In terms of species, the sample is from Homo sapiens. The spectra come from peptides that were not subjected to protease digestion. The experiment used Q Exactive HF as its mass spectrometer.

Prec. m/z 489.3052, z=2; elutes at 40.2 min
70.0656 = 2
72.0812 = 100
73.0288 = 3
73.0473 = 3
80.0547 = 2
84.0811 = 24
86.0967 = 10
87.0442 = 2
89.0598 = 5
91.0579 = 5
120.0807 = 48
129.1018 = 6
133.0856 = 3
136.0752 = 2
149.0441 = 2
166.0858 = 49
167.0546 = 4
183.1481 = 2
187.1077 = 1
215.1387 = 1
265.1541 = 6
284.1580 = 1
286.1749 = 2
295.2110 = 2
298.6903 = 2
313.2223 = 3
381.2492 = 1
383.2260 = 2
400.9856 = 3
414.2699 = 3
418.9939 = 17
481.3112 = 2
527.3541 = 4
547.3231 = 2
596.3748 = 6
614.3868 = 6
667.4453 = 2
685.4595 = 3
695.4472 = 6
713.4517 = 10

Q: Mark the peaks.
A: y(1) +F (166.0858), y(2) +V (265.1541), b(3) +KAL (313.2223), b(4) +T (414.2699), b(5) +L (527.3541), b(6) +S (614.3868), b(7) +V (713.4517), b(3)-H2O (295.2110), b(6)-H2O (596.3748), b(6)-H2O^2+ (298.6903), b(7)-H2O (695.4472), a(7) (685.4595), int SV (187.1077), int LT (215.1387), int ALT (286.1749), immonium V (72.0812), immonium K-NH3 (84.0811), immonium L/I (86.0967), immonium F (120.0807)

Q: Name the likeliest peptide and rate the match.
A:
  KALTLSVVF (0.99)

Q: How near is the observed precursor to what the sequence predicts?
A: The calculated value is m/z 489.3051, and the resulting error is +0.1 ppm.

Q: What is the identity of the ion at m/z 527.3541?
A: Peak m/z 527.3541 -> b(5): the first 5 residues (KALTL), charge 1+.

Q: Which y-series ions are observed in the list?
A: y1 and y2.

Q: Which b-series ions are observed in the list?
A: b3, b4, b5, b6 and b7.